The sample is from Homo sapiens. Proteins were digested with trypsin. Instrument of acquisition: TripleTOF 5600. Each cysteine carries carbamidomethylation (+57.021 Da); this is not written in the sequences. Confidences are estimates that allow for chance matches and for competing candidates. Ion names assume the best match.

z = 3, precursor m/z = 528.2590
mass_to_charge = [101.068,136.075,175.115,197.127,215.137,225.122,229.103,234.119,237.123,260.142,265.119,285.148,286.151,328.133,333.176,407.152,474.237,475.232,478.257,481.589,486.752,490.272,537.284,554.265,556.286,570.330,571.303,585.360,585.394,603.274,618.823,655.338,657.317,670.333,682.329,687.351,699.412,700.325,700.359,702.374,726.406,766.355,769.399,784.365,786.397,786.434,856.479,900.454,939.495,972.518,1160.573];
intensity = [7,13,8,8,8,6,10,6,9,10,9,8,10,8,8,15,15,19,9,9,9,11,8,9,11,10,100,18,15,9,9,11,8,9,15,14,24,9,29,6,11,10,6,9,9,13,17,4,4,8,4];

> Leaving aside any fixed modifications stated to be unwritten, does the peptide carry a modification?
Nope.

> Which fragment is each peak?
474.237 is y4+; 571.303 is y5+ +P; 286.151 is y5++; 700.325 is y6+ +E; 900.454 is y8+ +TV; 407.152 is b3+ +YQD; 784.365 is b6+ +LYT; 554.265 is y5-NH3+; 682.329 is y6-H2O+; 766.355 is b6-H2O+; 136.075 is immonium Y

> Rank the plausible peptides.
YQDLYTVEPNNAR
Probability: 99%

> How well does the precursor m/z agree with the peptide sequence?
The mass error is +8.1 ppm, as the calculated m/z is 528.2547.

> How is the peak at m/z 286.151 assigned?
Peak m/z 286.151 -> y5++: the last 5 residues (PNNAR), charge 2+.

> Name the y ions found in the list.
y4, y5, y6 and y8.